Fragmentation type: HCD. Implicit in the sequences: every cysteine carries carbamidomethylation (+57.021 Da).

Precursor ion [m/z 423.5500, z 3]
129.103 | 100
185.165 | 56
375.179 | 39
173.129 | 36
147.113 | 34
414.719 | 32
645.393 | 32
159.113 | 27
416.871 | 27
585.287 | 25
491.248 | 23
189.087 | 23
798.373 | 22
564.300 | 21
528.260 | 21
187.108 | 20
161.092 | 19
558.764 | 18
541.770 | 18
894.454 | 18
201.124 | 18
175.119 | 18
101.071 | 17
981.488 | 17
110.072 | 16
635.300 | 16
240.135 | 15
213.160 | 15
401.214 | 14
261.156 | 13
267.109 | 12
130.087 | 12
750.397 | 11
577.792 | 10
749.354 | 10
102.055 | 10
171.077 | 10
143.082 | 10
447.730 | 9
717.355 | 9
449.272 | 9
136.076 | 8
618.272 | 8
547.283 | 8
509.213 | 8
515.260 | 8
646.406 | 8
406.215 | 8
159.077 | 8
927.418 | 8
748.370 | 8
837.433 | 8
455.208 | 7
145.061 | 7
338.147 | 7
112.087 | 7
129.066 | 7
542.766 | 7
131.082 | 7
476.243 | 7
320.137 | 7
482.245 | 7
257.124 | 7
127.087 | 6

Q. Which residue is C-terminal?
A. Lysine, symbol K.

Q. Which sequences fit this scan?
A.
1) VSTSGSSVDSSKK (confident, 99%)

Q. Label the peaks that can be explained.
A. {"129.103": "y1-H2O", "130.087": "y1-NH3", "147.113": "y1", "159.113": "a2", "187.108": "b2", "447.730": "y9++", "449.272": "y4", "482.245": "y10-H2O++", "491.248": "y10++", "541.770": "y11++", "564.300": "y5", "585.287": "y12++", "750.397": "y7", "837.433": "y8", "894.454": "y9", "981.488": "y10"}

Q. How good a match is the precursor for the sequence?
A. Error in ppm: +2.0 (calculated m/z 423.5491).

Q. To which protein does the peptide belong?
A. Mediator of RNA polymerase II transcription subunit 1 (MED1, Q15648), residues 1365 to 1377.

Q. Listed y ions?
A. y1, y4, y5, y7, y8, y9, y10, y11 and y12.